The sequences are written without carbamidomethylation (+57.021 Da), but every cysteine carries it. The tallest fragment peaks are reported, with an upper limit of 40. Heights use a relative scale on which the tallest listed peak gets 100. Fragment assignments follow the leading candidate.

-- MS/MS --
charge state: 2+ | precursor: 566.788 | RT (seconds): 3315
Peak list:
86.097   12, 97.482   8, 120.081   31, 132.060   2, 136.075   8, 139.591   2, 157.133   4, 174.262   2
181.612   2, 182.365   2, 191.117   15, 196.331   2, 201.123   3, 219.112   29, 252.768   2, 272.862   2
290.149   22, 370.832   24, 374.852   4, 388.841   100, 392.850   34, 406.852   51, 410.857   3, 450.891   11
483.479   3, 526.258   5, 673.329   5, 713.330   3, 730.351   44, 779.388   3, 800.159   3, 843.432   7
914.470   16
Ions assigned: 526.258 [y4], 673.329 [y5], 730.351 [y6], 843.432 [y7], 914.470 [y8], 219.112 [b2], 290.149 [b3], 713.330 [y6-NH3], 191.117 [a2], 86.097 [imm(L/I)], 120.081 [imm(F)], 136.075 [imm(Y)]
Matches:
#1 FAALGFYTSR (prob. 0.90)
Mods: none | Calculated monoisotopic mass: 1131.5713 Da | Intensity explained: 43% | Bond coverage: 5 of 9 | Source protein: RING-type domain-containing protein (GSPATT00032317001, A0BU68) | Organism: Paramecium tetraurelia | Measured neutral mass: 1131.561 Da | Order not shown by the fragments: F1-A2, Y7-R10

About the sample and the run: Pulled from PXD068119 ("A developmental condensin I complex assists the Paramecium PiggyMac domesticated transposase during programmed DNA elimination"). The sample material stems from Paramecium tetraurelia. Peptides were generated by digestion with trypsin. Instrument used: timsTOF Pro 2.